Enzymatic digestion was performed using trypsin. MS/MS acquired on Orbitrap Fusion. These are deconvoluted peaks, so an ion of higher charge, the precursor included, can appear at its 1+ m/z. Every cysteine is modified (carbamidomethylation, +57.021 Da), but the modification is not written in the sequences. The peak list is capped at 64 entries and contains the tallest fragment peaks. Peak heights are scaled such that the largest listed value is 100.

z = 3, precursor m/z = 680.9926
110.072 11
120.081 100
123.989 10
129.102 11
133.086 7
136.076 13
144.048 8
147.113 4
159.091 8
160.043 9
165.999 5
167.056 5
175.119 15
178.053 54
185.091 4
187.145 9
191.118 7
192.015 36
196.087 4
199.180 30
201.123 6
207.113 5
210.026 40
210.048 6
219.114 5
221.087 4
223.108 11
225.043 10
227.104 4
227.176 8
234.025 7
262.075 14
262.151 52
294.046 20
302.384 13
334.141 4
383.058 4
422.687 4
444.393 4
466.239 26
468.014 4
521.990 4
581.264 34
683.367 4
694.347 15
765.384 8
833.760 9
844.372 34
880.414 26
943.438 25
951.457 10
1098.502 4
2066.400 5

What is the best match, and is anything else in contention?
LRSDQEDVFADALDGFSR (very high)

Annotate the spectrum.
120.081 → immonium F
175.119 → y1
262.151 → y2
334.141 → internal-FAD
422.687 → b7++
466.239 → y4
581.264 → y5
694.347 → y6
765.384 → y7
844.372 → b7
880.414 → y8
943.438 → b8
951.457 → y9
1098.502 → y10